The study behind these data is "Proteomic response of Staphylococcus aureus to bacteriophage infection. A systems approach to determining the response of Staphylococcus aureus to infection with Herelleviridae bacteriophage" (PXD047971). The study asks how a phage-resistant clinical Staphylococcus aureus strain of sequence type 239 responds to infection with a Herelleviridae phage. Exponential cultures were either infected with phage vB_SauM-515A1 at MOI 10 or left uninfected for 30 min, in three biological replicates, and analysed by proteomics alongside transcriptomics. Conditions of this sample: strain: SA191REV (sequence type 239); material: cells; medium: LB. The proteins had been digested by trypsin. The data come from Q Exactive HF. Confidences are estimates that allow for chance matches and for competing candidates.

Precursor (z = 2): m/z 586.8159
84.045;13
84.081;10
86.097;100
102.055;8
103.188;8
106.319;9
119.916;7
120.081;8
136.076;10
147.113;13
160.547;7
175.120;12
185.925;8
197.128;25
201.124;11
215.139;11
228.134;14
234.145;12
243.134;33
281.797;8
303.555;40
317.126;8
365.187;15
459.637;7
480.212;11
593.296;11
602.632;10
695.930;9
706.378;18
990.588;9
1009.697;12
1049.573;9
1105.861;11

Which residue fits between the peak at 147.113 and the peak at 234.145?
Here the gap is 87.032, a match for serine (S) with its residue mass of 87.032.

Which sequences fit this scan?
[-17.0265]-QLLEILDMSK (prob. 99%)

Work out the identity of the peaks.
86.097 immonium L/I
243.134 internal-LE
197.128 a2+
706.378 y6+
365.187 y3+
147.113 y1+
84.045 a1+
234.145 y2+
593.296 y5+
215.139 internal-LE-CO
480.212 y4+
84.081 immonium K-NH3
102.055 immonium E

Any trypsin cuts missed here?
None present.

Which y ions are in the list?
y1, y2, y3, y4, y5 and y6.

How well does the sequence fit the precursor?
Calculated m/z 586.8152 implies an error of +1.2 ppm.

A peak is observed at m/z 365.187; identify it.
Identity of m/z 365.187: y3+ - the last 3 residues (MSK), charge 1+.